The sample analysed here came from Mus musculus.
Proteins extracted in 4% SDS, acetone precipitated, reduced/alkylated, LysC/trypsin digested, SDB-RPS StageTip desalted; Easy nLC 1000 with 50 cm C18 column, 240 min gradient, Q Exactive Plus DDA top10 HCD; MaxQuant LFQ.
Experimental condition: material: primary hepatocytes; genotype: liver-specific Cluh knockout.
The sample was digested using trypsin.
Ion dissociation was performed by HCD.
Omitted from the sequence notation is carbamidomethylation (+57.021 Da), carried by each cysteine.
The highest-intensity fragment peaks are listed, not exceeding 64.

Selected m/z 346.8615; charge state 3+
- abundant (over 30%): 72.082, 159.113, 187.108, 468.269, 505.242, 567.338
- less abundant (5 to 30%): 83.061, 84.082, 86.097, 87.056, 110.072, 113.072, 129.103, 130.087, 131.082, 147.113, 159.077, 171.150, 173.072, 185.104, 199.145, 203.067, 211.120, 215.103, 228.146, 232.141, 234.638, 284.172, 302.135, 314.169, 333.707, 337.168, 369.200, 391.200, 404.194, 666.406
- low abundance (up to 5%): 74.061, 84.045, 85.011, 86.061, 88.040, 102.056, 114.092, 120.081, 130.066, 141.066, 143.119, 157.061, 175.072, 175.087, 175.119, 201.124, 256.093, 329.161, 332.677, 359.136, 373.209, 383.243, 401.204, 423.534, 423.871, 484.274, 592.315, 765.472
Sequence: ASDVVVVHGR - 0.99
Formula: C44H75N15O14 | Calculated monoisotopic mass: 1037.5618 Da | Error: +0.8 ppm | Explained intensity: 42% | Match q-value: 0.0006 | Stretches of unproven order: none
Interpreted peaks:
immonium V: 72.082
y(5)+: 567.338
y(4)+: 468.269
y(6)+: 666.406
a(2)+: 131.082
y(3)+: 369.200
y(6)++: 333.707
int. SDV: 302.135
b(2)+: 159.077
y(5)++: 284.172
y(2)+: 232.141
immonium H: 110.072
int. DVV: 314.169
y(4)++: 234.638
y(3)++: 185.104
y(1)+: 175.119
int. SDVV: 401.204
y(7)++: 383.243
b(3)-H2O+: 256.093
b(2)-H2O+: 141.066
y(9)++: 484.274
immonium D: 88.040
y(7)+: 765.472